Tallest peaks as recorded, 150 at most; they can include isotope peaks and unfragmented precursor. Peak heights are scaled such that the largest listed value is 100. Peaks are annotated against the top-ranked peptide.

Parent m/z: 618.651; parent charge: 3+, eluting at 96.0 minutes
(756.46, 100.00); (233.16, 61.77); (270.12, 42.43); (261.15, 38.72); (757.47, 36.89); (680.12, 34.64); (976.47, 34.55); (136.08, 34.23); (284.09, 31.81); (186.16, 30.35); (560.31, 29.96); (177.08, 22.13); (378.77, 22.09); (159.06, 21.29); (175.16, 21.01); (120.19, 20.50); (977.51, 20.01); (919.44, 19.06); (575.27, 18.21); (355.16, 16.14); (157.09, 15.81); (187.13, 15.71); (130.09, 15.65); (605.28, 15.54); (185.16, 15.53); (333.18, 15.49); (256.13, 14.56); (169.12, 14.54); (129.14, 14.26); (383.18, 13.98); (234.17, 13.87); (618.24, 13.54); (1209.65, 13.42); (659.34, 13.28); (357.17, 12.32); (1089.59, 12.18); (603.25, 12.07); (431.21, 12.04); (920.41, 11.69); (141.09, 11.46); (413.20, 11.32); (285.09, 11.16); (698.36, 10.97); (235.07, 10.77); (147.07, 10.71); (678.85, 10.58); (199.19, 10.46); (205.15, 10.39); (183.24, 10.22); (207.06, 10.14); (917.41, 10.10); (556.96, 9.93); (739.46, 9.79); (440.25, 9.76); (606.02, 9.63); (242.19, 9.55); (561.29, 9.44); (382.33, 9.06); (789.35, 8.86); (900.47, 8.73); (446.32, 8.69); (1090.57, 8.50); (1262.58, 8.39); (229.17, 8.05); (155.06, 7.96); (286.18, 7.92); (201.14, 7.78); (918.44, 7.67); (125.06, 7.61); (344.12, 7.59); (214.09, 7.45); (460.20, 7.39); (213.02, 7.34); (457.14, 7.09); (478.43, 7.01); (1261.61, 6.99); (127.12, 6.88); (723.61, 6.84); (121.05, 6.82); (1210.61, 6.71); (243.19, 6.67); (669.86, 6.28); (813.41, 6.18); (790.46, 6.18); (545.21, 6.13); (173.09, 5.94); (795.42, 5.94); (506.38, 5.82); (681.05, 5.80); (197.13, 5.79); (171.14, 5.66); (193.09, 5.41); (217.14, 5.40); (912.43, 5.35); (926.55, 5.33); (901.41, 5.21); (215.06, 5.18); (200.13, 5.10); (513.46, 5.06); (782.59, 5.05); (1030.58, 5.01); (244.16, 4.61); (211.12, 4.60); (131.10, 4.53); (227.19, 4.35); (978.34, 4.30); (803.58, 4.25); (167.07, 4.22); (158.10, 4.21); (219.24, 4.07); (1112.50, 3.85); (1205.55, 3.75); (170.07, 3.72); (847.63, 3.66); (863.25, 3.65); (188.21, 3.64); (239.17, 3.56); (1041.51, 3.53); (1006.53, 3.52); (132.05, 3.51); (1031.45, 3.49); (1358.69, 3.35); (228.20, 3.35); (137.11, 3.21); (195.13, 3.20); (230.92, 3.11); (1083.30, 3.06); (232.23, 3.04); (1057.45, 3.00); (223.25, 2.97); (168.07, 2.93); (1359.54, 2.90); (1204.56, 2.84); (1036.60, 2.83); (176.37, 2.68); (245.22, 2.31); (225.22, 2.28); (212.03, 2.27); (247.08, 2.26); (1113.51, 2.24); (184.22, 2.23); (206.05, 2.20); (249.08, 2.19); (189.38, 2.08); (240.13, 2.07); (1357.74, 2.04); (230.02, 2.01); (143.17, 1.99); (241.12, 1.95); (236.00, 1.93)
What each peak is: y1 at 175.16 | y3 at 413.20 | y4 at 560.31 | y5 at 659.34 | y6 at 756.46 | y6++ at 378.77 | y7 at 919.44 | y8 at 976.47 | y9 at 1089.59 | y10 at 1204.56 | y10++ at 603.25 | y11 at 1261.61 | y12 at 1358.69 | y12++ at 680.12 | b2 at 261.15 | b14++ at 789.35 | y1-H2O at 157.09 | a2 at 233.16 | imm F at 120.19 | imm Y at 136.08 | y4 isotope at 561.29 | y6 isotope at 757.47 | y7 isotope at 920.41 | y8 isotope at 977.51 | y9 isotope at 1090.57 | y12 isotope at 1359.54
Candidate: LFFSPGDLGYPVFHTR isolated at M+1
Est. probability: 0.90
Calculated mass: 1851.9308 Da
Matched intensity: 38%
Bond coverage: 13 of 15

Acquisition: The biological material was derived from Mycolicibacterium smegmatis. Sample conditions: material: whole cells; medium: Middlebrook 7H9; time: mid-exponential phase (OD600 0.8); genotype: nagA deletion mutant. The digestion used trypsin. Instrument for these spectra: Orbitrap Fusion. MS2 resolution: low (0.5 m/z tolerance).